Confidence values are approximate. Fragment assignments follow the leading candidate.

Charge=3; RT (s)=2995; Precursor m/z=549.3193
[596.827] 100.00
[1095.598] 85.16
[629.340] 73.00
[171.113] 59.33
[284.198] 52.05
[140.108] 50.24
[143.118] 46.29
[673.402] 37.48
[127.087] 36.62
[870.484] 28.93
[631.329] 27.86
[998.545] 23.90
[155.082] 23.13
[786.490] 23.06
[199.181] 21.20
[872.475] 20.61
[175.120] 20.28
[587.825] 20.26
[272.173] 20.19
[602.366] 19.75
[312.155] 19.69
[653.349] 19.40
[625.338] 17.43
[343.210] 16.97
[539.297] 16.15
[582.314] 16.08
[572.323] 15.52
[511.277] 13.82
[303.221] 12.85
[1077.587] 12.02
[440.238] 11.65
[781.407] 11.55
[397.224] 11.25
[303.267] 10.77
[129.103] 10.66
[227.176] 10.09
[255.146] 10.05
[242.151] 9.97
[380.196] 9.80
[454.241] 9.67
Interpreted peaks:
  175.120 y1
  272.173 y2
  343.210 y3
  572.323 y5
  629.340 y6
  870.484 y8
  998.545 y10
  1095.598 y11
  596.827 y12++
  625.338 y13++
  171.113 b2
  284.198 b3
  255.146 y2-NH3
  454.241 y4-NH3
  1077.587 y11-H2O
  539.297 y11-H2O++
  587.825 y12-H2O++
  143.118 a2
  127.087 internal-GP-CO
  155.082 internal-GP
  199.181 internal-LL-CO
  227.176 internal-LL
  242.151 internal-GK[Propionyl]
  380.196 internal-PPGAG
Assignment: AVLLGPPGAGK[Propionyl]GTQAPR (prob. 85%)
PTMs: propionylation on K11
Theoretical neutral mass: 1644.9311 Da
Precursor error: +3.0 ppm
From protein: Adenylate kinase 2, mitochondrial (AK2, P54819)
Taxon: Homo sapiens
Order taken from the database: A1-V2, G8-A9, G10-K11, T13-Q14

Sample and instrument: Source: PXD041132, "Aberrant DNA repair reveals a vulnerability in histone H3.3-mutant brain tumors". Organism of origin: Homo sapiens. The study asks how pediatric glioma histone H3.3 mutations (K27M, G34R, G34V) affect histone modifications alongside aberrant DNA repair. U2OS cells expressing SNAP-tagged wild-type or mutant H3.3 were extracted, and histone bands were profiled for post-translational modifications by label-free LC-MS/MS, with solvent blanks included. Conditions of this sample: strain: U2OS; material: cells (histone gel bands from total extract). Digestion enzyme: trypsin. The fragmentation method was HCD, and the measurements were made on Q Exactive HF.